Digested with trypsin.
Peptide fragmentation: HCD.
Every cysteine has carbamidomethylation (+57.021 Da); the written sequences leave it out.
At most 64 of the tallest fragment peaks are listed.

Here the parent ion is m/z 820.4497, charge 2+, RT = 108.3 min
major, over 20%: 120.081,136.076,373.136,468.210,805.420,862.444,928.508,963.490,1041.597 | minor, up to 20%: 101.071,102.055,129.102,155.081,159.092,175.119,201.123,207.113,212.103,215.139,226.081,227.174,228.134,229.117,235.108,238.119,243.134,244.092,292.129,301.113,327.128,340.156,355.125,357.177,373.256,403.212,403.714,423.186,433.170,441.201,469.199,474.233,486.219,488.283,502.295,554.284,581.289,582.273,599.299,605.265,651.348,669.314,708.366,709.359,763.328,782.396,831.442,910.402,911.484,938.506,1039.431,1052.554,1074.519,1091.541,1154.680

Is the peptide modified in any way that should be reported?
Nope.

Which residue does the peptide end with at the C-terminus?
Lysine [K].

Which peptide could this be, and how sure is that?
ENELLLPSELNQLK
Match confidence: 0.99
Other contenders: none in contention

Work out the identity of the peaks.
928.508 = y_8+ | 1041.597 = y_9+ | 468.210 = b_4-H2O+ | 373.136 = b_3+ | 355.125 = b_3-H2O+ | 244.092 = b_2+ | 226.081 = b_2-H2O+ | 1154.680 = y_10+ | 599.299 = b_5+ | 486.219 = b_4+ | 357.177 = internal NEL | 101.071 = immonium Q | 831.442 = y_7+ | 129.102 = y_1-H2O+ | 469.199 = b_4-NH3+ | 582.273 = b_5-NH3+ | 102.055 = a_1+ | 502.295 = y_4+ | 581.289 = b_5-H2O+ | 911.484 = y_8-NH3+

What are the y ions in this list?
y4, y7, y8, y9 and y10.